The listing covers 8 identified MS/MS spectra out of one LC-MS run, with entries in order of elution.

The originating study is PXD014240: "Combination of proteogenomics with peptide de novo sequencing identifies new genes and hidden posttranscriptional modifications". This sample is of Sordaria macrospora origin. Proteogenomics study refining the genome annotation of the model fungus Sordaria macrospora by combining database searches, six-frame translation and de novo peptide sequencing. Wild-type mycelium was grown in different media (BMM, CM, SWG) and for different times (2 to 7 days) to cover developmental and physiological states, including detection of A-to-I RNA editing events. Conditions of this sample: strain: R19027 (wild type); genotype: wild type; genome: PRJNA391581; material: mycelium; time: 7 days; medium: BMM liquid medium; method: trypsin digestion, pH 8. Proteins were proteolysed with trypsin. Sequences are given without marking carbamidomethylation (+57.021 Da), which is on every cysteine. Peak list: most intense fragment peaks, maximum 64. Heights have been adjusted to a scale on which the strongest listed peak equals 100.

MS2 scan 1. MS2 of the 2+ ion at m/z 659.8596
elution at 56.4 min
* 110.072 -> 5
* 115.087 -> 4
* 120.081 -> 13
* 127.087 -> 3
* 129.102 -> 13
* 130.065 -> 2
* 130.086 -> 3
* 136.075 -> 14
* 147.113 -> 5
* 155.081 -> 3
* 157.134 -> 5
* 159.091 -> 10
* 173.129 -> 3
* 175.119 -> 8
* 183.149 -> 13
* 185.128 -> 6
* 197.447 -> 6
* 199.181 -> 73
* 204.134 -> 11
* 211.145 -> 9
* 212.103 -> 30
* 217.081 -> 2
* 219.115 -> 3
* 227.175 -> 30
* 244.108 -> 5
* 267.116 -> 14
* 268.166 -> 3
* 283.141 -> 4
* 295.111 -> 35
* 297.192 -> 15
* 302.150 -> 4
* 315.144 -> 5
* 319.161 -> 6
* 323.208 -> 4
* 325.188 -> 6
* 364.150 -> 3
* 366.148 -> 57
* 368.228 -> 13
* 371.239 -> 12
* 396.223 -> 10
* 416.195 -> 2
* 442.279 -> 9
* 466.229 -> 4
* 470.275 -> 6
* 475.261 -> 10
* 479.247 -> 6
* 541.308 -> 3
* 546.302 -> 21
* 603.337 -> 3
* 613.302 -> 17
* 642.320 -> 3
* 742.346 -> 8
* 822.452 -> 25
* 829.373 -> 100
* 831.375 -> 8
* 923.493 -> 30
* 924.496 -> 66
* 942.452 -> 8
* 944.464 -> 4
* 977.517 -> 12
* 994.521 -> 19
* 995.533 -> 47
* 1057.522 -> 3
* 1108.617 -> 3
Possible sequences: {"GGPLATYLASAAAR": "99%"}
Formula: C58H95N17O18
Calculated monoisotopic mass: 1317.7041 Da
Precursor neutral mass: 1317.705 Da
Peak assignments:
| m/z | ion |
|---|---|
| 136.075 | imm(Y) |
| 175.119 | y1 |
| 212.103 | b3 |
| 268.166 | int(GPL) |
| 297.192 | a4 |
| 325.188 | b4 |
| 368.228 | a5 |
| 396.223 | b5 |
| 475.261 | y5 |
| 546.302 | y6 |
| 642.320 | b7-18 |
| 822.452 | y8 |
| 923.493 | y9 |
| 994.521 | y10 |

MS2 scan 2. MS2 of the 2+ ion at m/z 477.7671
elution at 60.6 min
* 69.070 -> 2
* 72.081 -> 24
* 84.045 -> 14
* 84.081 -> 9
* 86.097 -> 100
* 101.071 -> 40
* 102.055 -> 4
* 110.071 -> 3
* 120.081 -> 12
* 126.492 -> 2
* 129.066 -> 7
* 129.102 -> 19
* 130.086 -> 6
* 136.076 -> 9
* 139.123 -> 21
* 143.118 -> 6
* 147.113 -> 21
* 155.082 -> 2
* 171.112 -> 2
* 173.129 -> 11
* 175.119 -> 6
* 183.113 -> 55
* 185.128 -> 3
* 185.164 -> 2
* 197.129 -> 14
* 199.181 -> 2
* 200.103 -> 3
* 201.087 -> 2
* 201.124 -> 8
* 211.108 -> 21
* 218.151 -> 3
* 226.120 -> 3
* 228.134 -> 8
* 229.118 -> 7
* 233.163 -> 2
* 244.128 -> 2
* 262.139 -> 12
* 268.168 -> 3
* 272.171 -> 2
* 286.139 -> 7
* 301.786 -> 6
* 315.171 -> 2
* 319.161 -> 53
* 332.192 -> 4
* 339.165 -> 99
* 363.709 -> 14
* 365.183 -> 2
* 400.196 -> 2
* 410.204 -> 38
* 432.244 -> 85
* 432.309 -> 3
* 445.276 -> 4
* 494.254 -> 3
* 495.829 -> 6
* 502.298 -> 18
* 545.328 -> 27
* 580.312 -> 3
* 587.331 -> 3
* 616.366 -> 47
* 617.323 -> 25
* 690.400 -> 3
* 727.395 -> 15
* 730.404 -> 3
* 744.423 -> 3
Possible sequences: {"[Gln->pyro-Glu]-QVQAILGDK": "99%"}
Formula: C42H71N11O14
Calculated monoisotopic mass: 953.5182 Da
Precursor neutral mass: 953.520 Da
Peak assignments:
| m/z | ion |
|---|---|
| 72.081 | imm(V) |
| 84.045 | a1 |
| 84.081 | imm(K-17) |
| 86.097 | imm(L/I) |
| 101.071 | imm(Q) |
| 129.102 | y1-18 |
| 130.086 | y1-17 |
| 143.118 | int(LG-28) |
| 147.113 | y1 |
| 171.112 | int(LG) |
| 183.113 | a2 |
| 185.128 | int(AI) |
| 200.103 | int(QA) |
| 211.108 | b2 |
| 228.134 | int(VQ) |
| 244.128 | y2-18 |
| 262.139 | y2 |
| 286.139 | int(LGD) |
| 319.161 | y3 |
| 339.165 | b3 |
| 363.709 | y7-18^2 |
| 410.204 | b4 |
| 432.244 | y4 |
| 545.328 | y5 |
| 616.366 | y6 |
| 727.395 | y7-17 |
| 744.423 | y7 |

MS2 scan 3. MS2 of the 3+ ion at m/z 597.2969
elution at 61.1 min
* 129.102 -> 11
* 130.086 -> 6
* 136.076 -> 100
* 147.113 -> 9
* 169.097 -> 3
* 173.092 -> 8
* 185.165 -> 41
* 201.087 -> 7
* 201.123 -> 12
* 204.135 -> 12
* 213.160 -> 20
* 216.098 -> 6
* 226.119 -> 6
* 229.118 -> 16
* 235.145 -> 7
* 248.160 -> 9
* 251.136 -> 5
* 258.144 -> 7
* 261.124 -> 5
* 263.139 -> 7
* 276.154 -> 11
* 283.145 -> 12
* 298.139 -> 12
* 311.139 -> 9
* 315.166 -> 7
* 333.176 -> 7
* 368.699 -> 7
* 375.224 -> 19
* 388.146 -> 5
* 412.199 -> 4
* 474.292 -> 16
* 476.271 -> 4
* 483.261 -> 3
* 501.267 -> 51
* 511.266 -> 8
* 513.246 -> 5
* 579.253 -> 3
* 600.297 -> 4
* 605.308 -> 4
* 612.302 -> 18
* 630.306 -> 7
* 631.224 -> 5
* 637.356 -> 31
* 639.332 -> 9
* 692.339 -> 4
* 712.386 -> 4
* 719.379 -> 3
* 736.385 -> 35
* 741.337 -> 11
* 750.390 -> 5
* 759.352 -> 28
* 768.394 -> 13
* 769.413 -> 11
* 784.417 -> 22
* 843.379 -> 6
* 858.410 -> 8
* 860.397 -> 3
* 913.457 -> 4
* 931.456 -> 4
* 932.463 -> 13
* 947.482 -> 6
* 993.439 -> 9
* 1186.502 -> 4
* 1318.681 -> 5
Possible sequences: {"VISQGDAGDYFYVVEK": "90%"}
Formula: C82H120N18O27
Calculated monoisotopic mass: 1788.8570 Da
Precursor neutral mass: 1788.869 Da
Peak assignments:
| m/z | ion |
|---|---|
| 129.102 | y1-18 |
| 130.086 | y1-17 |
| 136.076 | imm(Y) |
| 147.113 | y1 |
| 185.165 | a2 |
| 213.160 | b2 |
| 258.144 | y2-18 |
| 276.154 | y2 |
| 375.224 | y3 |
| 388.146 | int(SQGD) |
| 474.292 | y4 |
| 600.297 | b6 |
| 637.356 | y5 |
| 784.417 | y6 |
| 843.379 | b9 |
| 947.482 | y7 |
Likely interfering peptide: TPQWVVGYVEEPAEGK, charge 3, m/z 596.97; its peaks: y2 204.135, y3 333.176, y5 501.267, b4 513.246, y6 630.306, y7 759.352

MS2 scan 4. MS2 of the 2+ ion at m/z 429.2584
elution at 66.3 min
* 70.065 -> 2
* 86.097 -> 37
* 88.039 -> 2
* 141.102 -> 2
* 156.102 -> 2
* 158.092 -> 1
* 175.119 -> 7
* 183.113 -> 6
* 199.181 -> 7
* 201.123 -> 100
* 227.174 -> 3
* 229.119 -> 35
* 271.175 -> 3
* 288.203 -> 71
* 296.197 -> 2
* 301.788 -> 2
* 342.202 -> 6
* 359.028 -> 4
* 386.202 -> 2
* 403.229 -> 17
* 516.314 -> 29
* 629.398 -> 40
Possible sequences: {"DLLLDLR": "99%"}
Formula: C38H68N10O12
Calculated monoisotopic mass: 856.5018 Da
Precursor neutral mass: 856.502 Da
Peak assignments:
| m/z | ion |
|---|---|
| 86.097 | imm(L/I) |
| 88.039 | a1 |
| 158.092 | y1-17 |
| 175.119 | y1 |
| 199.181 | int(LL-28) |
| 201.123 | a2 |
| 227.174 | int(LL) |
| 229.119 | b2 |
| 271.175 | y2-17 |
| 288.203 | y2 |
| 342.202 | b3 |
| 386.202 | y3-17 |
| 403.229 | y3 |
| 516.314 | y4 |
| 629.398 | y5 |

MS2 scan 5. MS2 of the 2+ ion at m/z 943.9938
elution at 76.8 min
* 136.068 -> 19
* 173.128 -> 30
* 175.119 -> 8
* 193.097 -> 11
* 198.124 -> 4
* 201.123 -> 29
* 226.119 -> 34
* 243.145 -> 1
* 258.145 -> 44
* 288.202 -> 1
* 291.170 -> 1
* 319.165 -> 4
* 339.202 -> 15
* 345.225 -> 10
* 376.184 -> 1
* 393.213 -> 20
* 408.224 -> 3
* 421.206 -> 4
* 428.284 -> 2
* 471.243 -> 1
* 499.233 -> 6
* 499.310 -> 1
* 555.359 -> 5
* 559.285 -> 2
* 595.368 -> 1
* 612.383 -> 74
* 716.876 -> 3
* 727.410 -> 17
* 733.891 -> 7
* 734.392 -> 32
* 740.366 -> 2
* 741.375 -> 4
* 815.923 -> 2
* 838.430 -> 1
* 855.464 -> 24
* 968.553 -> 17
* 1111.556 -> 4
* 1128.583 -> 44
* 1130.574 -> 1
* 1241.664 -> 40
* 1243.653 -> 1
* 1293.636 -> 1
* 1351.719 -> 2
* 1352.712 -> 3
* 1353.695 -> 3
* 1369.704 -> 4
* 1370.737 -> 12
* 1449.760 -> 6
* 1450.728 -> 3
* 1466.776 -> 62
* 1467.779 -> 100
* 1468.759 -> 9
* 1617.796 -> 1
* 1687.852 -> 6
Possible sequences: {"SIGYPQLCLQDGPLGIR": "99%"}
Formula: C83H135N23O25S
Calculated monoisotopic mass: 1885.9720 Da
Precursor neutral mass: 1885.973 Da
Peak assignments:
| m/z | ion |
|---|---|
| 173.128 | a2 |
| 175.119 | y1 |
| 198.124 | int(PQ-28) |
| 201.123 | b2 |
| 226.119 | int(PQ) |
| 258.145 | b3 |
| 288.202 | y2 |
| 339.202 | int(PQL) |
| 345.225 | y3 |
| 393.213 | a4 |
| 421.206 | b4 |
| 499.233 | int(PQLC) |
| 555.359 | y5 |
| 612.383 | y6 |
| 727.410 | y7 |
| 733.891 | y13^2 |
| 838.430 | y8-17 |
| 855.464 | y8 |
| 968.553 | y9 |
| 1111.556 | y10-17 |
| 1128.583 | y10 |
| 1241.664 | y11 |
| 1351.719 | y12-18 |
| 1352.712 | y12-17 |
| 1449.760 | y13-17 |
| 1466.776 | y13 |
| 1467.779 | y13 iso1 |

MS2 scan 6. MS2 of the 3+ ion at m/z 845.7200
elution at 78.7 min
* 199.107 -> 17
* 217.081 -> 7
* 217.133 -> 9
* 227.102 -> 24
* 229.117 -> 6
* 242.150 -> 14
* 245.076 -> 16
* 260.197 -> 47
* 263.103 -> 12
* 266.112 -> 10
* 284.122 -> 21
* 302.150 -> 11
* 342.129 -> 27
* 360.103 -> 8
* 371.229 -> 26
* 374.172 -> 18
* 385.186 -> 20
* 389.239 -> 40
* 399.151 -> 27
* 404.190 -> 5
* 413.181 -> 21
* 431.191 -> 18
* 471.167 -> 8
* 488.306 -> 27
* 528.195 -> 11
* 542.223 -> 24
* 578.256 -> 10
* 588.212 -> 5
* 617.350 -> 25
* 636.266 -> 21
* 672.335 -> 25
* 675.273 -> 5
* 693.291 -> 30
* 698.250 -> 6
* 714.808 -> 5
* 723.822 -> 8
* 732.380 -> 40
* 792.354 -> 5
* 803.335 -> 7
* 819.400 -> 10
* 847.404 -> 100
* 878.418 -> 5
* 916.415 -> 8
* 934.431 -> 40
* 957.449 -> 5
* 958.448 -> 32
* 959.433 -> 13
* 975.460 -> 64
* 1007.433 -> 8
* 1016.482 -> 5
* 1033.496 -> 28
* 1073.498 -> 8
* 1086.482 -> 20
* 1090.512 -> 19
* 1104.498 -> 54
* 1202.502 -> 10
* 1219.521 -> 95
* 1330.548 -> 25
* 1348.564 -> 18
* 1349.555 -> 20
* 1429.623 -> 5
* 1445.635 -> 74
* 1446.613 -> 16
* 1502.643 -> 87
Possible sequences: {"LQGPFEFDVGPEDEQDDEVELK": "99%"}
Formula: C111H163N25O43
Calculated monoisotopic mass: 2534.1337 Da
Precursor neutral mass: 2534.138 Da
Peak assignments:
| m/z | ion |
|---|---|
| 199.107 | int(PE-28) |
| 217.081 | int(ED-28) |
| 227.102 | int(PE) |
| 229.117 | int(EV) |
| 242.150 | b2 |
| 245.076 | int(ED) |
| 260.197 | y2 |
| 263.103 | int(FD) |
| 266.112 | int(GPE-18) |
| 284.122 | int(GPE) |
| 302.150 | int(GPF) |
| 342.129 | int(PED) |
| 360.103 | int(DDE) |
| 371.229 | y3-18 |
| 374.172 | int(PFE) |
| 389.239 | y3 |
| 399.151 | int(GPED) |
| 431.191 | int(GPFE) |
| 471.167 | int(PEDE) |
| 488.306 | y4 |
| 617.350 | y5 |
| 636.266 | int(PFEFD) |
| 672.335 | b6 |
| 714.808 | y12-17^2 |
| 732.380 | y6 |
| 792.354 | y14-18^2 |
| 819.400 | b7 |
| 847.404 | y7 |
| 916.415 | b8-18 |
| 934.431 | b8 |
| 957.449 | y8-18 |
| 958.448 | y8-17 |
| 975.460 | y8 |
| 1016.482 | b9-17 |
| 1033.496 | b9 |
| 1073.498 | b10-17 |
| 1086.482 | y9-18 |
| 1090.512 | b10 |
| 1104.498 | y9 |
| 1202.502 | y10-17 |
| 1219.521 | y10 |
| 1330.548 | y11-18 |
| 1348.564 | y11 |
| 1445.635 | y12 |
| 1502.643 | y13 |

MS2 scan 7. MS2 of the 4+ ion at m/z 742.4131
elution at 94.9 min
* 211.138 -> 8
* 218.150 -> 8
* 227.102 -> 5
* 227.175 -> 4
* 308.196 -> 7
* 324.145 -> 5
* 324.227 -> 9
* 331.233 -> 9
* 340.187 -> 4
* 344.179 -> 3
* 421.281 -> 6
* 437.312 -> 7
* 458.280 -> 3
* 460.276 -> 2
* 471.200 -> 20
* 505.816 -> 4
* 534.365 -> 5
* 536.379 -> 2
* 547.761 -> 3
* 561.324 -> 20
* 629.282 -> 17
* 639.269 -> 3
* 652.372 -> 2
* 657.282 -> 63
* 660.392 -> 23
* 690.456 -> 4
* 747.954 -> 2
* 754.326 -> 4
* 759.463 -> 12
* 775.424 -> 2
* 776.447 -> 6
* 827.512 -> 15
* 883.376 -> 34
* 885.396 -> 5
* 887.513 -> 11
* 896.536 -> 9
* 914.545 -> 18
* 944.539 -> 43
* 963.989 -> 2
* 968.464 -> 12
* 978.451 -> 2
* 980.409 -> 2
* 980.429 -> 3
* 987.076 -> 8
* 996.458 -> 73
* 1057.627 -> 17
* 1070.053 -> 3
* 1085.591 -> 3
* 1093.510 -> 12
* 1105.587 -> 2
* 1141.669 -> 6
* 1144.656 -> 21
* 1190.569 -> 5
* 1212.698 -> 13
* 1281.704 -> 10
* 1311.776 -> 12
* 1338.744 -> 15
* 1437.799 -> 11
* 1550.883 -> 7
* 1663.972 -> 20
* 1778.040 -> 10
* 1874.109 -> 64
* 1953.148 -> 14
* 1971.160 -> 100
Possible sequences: {"TTMHWPELPPIILVGHSLGGAVVTELAK": "99%"}
Formula: C137H220N34O37S
Calculated monoisotopic mass: 2965.6099 Da
Precursor neutral mass: 2965.623 Da
Peak assignments:
| m/z | ion |
|---|---|
| 218.150 | y2 |
| 227.102 | b4-18^2 |
| 227.175 | int(II) |
| 308.196 | int(LPP) |
| 324.145 | int(HW) |
| 324.227 | int(PII) |
| 331.233 | y3 |
| 340.187 | int(PEL) |
| 344.179 | int(TEL) |
| 421.281 | int(LPPI) |
| 437.312 | int(PIIL) |
| 460.276 | y4 |
| 471.200 | b4 |
| 534.365 | int(PPIIL) |
| 536.379 | int(PIILV) |
| 561.324 | y5 |
| 629.282 | a5 |
| 639.269 | b5-18 |
| 657.282 | b5 |
| 660.392 | y6 |
| 754.326 | b6 |
| 759.463 | y7 |
| 883.376 | b7 |
| 887.513 | y9 |
| 944.539 | y10 |
| 968.464 | a8 |
| 978.451 | b8-18 |
| 996.458 | b8 |
| 1057.627 | y11 |
| 1093.510 | b9 |
| 1144.656 | y12 |
| 1190.569 | b10 |
| 1281.704 | y13 |
| 1338.744 | y14 |
| 1437.799 | y15 |
| 1550.883 | y16 |
| 1663.972 | y17 |
| 1874.109 | y19 |
| 1953.148 | y20-18 |
| 1971.160 | y20 |

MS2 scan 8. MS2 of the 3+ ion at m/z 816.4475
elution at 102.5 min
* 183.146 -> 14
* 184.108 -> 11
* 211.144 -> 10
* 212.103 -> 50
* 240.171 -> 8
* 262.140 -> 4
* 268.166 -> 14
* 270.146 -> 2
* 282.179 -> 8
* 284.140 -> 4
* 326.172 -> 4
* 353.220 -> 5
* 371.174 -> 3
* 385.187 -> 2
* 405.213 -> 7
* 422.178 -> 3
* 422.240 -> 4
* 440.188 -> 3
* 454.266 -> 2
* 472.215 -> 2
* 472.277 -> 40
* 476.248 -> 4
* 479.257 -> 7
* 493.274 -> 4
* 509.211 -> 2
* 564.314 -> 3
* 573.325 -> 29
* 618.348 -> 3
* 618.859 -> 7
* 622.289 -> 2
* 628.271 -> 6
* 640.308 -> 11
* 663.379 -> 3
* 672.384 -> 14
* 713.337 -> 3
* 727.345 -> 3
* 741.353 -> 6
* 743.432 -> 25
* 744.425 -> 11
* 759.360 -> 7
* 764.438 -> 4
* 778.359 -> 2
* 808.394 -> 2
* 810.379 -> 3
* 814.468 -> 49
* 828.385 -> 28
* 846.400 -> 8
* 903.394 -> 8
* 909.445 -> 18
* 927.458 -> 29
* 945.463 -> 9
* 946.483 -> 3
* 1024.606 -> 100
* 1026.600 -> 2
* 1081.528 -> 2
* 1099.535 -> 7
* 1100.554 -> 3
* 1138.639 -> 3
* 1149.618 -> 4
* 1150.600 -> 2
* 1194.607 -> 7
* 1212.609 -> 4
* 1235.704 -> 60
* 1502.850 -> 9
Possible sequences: {"TPWSSSISVPGLPNPLAAVTPLDK": "99%"}
Formula: C112H179N27O34
Calculated monoisotopic mass: 2446.3108 Da
Precursor neutral mass: 2446.321 Da
Peak assignments:
| m/z | ion |
|---|---|
| 184.108 | int(PN-28) |
| 211.144 | int(LP) |
| 212.103 | int(PN) |
| 262.140 | y2 |
| 268.166 | int(PGL) |
| 282.179 | int(PLA) |
| 284.140 | int(PW) |
| 326.172 | int(PLD) |
| 353.220 | int(PLAA) |
| 385.187 | b3 |
| 422.240 | int(LPNP) |
| 454.266 | y4-18 |
| 472.215 | b4 |
| 472.277 | y4 |
| 479.257 | int(PGLPN) |
| 493.274 | int(PNPLA) |
| 564.314 | int(PNPLAA) |
| 573.325 | y5 |
| 618.348 | y12^2 |
| 628.271 | b6-18 |
| 672.384 | y6 |
| 741.353 | b7-18 |
| 743.432 | y7 |
| 759.360 | b7 |
| 814.468 | y8 |
| 828.385 | b8-18 |
| 846.400 | b8 |
| 927.458 | b9-18 |
| 945.463 | b9 |
| 1024.606 | y10 |
| 1081.528 | b11-18 |
| 1099.535 | b11 |
| 1138.639 | y11 |
| 1194.607 | b12-18 |
| 1212.609 | b12 |
| 1235.704 | y12 |
| 1502.850 | y15 |